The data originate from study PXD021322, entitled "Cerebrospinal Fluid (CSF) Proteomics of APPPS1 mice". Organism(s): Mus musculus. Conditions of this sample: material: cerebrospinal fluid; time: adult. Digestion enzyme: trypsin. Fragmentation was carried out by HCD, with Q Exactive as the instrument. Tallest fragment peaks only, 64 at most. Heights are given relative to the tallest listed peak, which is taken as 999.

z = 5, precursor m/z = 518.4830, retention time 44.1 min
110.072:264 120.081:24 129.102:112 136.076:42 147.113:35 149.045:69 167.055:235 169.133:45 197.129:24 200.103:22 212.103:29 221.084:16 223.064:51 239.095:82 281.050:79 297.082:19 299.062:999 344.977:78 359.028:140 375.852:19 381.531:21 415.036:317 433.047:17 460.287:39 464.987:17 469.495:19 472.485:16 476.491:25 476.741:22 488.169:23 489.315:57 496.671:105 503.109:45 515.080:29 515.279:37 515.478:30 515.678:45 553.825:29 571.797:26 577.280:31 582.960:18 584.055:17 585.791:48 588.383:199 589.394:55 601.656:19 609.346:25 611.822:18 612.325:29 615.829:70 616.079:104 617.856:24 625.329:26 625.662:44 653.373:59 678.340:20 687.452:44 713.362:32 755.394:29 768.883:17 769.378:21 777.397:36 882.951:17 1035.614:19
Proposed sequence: KPVKDFASC[+57.0215]HLAQAPNHVVVSRK 99%
Modifications: carbamidomethylation on C9
Elemental formula: C114H186N36O31S
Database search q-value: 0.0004
Precursor neutral mass: 2587.379 Da
Identified fragments:
mz,ion
110.072,Imm-H
120.081,Imm-F
129.102,y1-H2O
147.113,y1
489.315,y4
515.080,precursor-NH3^5
515.279,precursor-NH3^5 isotope
515.478,precursor-NH3^5 2nd isotope
515.678,precursor-NH3^5 3rd isotope
553.825,y10++
577.280,b10-NH3++
585.791,b10++
588.383,y5
601.656,y16+++
609.346,y11-NH3++
617.856,y11++
625.329,y17+++
625.662,y17+++ isotope
653.373,y12++
687.452,y6
755.394,y20+++
768.883,b14-NH3++
769.378,b14-NH3++ isotope
777.397,b14++
882.951,b16++
1035.614,y9